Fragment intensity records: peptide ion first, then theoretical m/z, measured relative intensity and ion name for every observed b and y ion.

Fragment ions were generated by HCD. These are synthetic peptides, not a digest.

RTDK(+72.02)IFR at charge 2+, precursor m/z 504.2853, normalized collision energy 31
175.119 100 y1
258.156 8 b2
322.187 13 y2
343.695 12 b5^2+
373.183 41 b3
435.271 5 y3
573.299 20 b4
635.388 51 y4
686.383 23 b5
750.414 8 y5
833.452 24 b6
851.462 28 y6

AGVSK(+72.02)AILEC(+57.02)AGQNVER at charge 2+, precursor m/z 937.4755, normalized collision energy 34
175.119 100 y1
228.134 35 b3
304.162 22 y2
315.166 15 b4
403.230 16 y3
515.282 32 b5
517.273 37 y4
586.320 59 b6
645.331 14 y5
699.404 29 b7
702.353 77 y6
773.390 72 y7

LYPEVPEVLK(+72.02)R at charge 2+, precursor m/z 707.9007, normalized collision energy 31
175.119 29 y1
277.155 4 b2
375.235 4 y2
407.245 12 y6^2+
456.779 9 y7^2+
488.319 3 y3
503.250 2 b4
569.827 16 y9^2+
587.388 4 y4
602.318 1 b5
699.371 2 b6
716.430 3 y5
813.483 100 y6
828.414 1 b7
912.551 15 y7
1041.594 7 y8
1138.647 24 y9
1240.682 1 b10
1301.710 1 y10

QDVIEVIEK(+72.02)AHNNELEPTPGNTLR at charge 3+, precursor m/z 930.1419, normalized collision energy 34
175.119 14 y1
244.093 43 b2
288.203 4 y2
329.188 6 y6^2+
343.161 47 b3
456.245 6 b4
503.294 2 y4
560.315 3 y5
585.288 6 b5
657.368 35 y6
758.416 5 y7
796.395 8 y14^2+
831.913 3 y15^2+
855.468 100 y8
931.971 4 y16^2+
984.511 21 y9
996.493 6 y17^2+
1053.035 10 y18^2+
1097.595 16 y10
1102.569 9 y19^2+
1167.090 8 y20^2+
1223.632 6 y21^2+
1226.638 7 y11
1340.680 13 y12
1454.723 18 y13
1591.782 14 y14
1662.819 7 y15